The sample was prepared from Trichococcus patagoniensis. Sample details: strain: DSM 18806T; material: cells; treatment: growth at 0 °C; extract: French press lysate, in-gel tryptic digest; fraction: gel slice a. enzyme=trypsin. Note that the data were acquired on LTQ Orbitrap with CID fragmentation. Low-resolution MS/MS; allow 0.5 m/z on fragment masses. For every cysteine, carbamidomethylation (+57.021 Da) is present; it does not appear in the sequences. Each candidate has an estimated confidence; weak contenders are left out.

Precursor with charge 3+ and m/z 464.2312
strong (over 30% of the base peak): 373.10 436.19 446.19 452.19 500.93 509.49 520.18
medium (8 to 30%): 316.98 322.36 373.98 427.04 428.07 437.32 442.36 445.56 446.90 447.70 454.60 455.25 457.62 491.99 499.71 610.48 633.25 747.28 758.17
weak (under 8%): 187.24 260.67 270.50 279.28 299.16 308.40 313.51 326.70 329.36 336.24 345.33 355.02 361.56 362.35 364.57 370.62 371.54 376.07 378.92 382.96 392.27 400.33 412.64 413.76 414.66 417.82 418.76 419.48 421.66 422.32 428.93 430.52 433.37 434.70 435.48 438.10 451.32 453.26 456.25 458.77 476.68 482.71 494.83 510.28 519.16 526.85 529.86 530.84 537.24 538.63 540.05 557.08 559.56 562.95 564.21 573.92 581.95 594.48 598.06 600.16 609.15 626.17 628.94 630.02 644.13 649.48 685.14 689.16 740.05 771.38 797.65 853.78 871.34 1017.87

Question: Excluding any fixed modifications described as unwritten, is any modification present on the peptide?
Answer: Yes, oxidation on M10.

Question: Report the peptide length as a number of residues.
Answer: Its length is 13 residues.

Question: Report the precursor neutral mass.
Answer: 1389.672 Da, i.e. (m/z − 1.00728) × 3.

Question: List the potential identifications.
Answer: QSVGQGSNIM[Oxidation]PTR
Estimated confidence: confident, 99%
Also possible: none found

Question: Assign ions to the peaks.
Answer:
ion	m/z
y3	373.10
y3 isotope	373.98
b9-H2O(2+)	427.04
b9(2+)	436.19
y8(2+)	446.19
b10-H2O(2+)	500.93
b10(2+)	509.49
y4	520.18
y10(2+)	538.63
y5	633.25
b7	644.13
y6	747.28
b8	758.17
b9	871.34

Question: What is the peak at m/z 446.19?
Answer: The identity of the m/z 446.19 peak is y8(2+): the last 8 residues (GSNIMPTR), charge 2+.

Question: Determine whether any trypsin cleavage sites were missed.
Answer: Zero.

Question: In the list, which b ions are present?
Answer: b7, b8, b9 and b10.

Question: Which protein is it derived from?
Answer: Protein translocase subunit SecA (secA, A0A2T5IMH3), residues 789 to 801.